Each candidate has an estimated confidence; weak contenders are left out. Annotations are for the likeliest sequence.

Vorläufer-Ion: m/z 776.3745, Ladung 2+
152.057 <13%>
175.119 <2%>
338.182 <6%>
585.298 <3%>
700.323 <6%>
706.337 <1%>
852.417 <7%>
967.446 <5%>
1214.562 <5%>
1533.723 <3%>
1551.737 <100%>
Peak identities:
m/z 175.119: y1
m/z 338.182: y2
m/z 585.298: b5
m/z 700.323: b6
m/z 852.417: y8
m/z 967.446: y9
m/z 1214.562: b12
m/z 1551.737: parent
Possible peptides:
  (fo)-RVSVDDGAGSIEYR [0.20]
  RVS(fo)VDDGAGSIEYR [0.15]
Localization is not certain.

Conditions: In terms of species, the sample is from Caenorhabditis elegans. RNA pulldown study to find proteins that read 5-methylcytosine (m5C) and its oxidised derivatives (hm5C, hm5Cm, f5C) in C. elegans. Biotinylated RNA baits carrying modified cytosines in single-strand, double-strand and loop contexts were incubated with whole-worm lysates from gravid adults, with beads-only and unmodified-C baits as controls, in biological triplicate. The sample: material: whole worm lysate, RNA bait pulldown; time: gravid adult; medium: NGM plates with E. coli HB101. Enzyme: trypsin. Instrument: Q Exactive. The peak lists were processed by MaxQuant, which moves fragments of known charge to their 1+ m/z.